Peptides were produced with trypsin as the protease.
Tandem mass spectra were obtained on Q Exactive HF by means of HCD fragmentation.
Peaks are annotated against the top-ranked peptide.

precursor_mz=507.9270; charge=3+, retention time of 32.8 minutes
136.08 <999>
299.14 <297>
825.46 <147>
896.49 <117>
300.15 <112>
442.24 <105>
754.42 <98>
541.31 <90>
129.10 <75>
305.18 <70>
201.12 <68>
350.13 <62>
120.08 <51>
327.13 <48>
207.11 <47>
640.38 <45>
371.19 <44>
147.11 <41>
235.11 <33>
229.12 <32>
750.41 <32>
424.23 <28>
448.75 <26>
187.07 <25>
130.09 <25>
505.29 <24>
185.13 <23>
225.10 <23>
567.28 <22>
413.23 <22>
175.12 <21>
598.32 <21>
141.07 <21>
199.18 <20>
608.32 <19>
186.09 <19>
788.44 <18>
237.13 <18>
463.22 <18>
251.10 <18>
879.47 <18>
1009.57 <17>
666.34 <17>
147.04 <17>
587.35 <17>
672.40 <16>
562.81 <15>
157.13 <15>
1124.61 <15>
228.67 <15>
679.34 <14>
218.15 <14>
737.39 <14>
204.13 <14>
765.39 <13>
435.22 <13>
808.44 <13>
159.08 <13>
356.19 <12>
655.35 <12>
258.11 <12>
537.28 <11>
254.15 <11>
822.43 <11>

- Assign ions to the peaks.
  y1 +K = 147.11, y2 +A = 218.15, y3 +S = 305.18, y4 +H = 442.24, y5 +V = 541.31, y6 +V = 640.38, y7 +N = 754.42, y8 +A = 825.46, y8++ = 413.23, y9 +A = 896.49, y9++ = 448.75, y10 +L = 1009.57, y10++ = 505.29, y11 +D = 1124.61, y11++ = 562.81, y12++ +A = 598.32, b2 +YY = 327.13, y1-H2O = 129.10, y1-NH3 = 130.09, y2-NH3 = 201.12, y4-H2O = 424.23, y7-NH3 = 737.39, y8-NH3 = 808.44, y9-NH3 = 879.47, a2 = 299.14, internal SA-H2O = 141.07, internal LA-CO = 157.13, internal SA = 159.08, internal LA = 185.13, internal AN = 186.09, internal AD = 187.07, internal YA-CO = 207.11, internal HS = 225.10, internal DL = 229.12, internal YA = 235.11, internal ADL = 300.15, internal YAD = 350.13, internal AANV = 356.19, internal ADLA = 371.19, internal YADL = 463.22, immonium Y = 136.08

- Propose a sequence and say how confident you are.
  1. YYADLAANVVHSAK - 99%

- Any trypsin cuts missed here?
  Zero.

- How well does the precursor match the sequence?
  The m/z should be 507.9281 in theory, so the error is -2.1 ppm.

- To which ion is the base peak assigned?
  That peak, m/z 136.08, is immonium Y: the immonium ion of tyrosine.